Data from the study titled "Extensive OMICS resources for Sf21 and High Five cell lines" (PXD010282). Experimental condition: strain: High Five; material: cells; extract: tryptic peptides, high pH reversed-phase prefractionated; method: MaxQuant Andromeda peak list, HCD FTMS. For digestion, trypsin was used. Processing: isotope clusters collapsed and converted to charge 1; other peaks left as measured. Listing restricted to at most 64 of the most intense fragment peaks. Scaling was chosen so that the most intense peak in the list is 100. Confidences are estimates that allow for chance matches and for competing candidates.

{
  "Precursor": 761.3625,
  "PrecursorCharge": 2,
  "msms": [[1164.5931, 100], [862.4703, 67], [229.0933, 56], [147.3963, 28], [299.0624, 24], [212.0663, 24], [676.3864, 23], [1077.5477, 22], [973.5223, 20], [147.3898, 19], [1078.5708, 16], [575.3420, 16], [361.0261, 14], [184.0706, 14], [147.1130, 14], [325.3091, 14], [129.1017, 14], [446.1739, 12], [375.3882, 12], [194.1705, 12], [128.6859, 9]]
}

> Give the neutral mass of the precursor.
Neutral mass: 1520.710 Da; formula: (m/z − 1.00728) × 2.

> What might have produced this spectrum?
NNESSQWTSELVK - 0.99

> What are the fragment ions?
y1-H2O 129.1017, y1 147.1130, b2-NH3 212.0663, b2 229.0933, y5 575.3420, y6 676.3864, y7 862.4703, y9 1077.5477, y10 1164.5931

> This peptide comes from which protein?
Thioredoxin domain-containing protein 11 (LOC113491964, A0A7E5V9Q6, Trichoplusia ni), residues 366 to 378.

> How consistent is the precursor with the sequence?
m/z (calc) = 761.3626; error = -0.2 ppm.

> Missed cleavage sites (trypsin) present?
None present.